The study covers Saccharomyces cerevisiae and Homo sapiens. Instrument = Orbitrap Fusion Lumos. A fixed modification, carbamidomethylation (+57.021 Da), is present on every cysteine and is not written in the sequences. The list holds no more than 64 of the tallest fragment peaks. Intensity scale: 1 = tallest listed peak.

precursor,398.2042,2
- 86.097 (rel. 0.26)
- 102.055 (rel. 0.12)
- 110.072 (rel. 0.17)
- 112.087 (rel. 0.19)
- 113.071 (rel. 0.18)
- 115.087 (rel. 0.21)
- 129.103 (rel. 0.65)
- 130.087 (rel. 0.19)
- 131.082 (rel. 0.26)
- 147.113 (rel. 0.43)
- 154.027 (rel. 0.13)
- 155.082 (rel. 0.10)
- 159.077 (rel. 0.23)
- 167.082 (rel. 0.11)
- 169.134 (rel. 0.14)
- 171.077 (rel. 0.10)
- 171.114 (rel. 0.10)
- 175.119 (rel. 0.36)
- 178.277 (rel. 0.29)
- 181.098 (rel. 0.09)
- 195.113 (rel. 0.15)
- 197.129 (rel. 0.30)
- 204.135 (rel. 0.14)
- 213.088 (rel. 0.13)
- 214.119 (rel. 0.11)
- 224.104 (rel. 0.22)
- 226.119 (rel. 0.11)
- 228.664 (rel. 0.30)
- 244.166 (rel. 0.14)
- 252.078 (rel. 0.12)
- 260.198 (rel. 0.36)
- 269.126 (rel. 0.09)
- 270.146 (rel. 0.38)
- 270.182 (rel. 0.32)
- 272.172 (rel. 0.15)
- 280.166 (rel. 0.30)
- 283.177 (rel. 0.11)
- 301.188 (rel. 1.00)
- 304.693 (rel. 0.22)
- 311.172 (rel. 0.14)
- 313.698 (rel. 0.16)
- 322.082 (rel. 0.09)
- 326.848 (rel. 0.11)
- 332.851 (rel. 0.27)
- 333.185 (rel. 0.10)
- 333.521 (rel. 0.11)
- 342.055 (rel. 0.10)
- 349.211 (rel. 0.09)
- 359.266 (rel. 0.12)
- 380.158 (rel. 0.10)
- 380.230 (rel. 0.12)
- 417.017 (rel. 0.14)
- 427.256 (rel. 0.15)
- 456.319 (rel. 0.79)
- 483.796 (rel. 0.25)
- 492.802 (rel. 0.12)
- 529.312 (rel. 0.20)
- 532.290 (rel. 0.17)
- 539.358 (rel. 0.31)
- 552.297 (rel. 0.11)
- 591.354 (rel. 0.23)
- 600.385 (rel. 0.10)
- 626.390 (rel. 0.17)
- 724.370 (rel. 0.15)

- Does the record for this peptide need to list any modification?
  Affirmative: phosphorylation on T3.

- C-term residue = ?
  It is lysine (K).

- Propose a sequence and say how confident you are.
  AST(ph)PVLK (confidence 0.98)

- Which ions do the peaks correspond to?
  imm. L/I (86.097); y1-H2O (129.103); y1-NH3 (130.087); a2 (131.082); y1 (147.113); b2 (159.077); y4^2 (228.664); y2 (260.198); y5-H3PO4^2 (270.182); y6-H3PO4^2 (313.698); b3-H2O (322.082); y3 (359.266); y4 (456.319); y5-H3PO4 (539.358); y6-H3PO4 (626.390); y6 (724.370)

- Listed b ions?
  b2.

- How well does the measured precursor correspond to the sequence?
  The computed m/z is 398.2042; the error is therefore -0.1 ppm.

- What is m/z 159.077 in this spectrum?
  The peak at m/z 159.077 is the ion b2, which here means the first 2 residues (AS), charge 1+.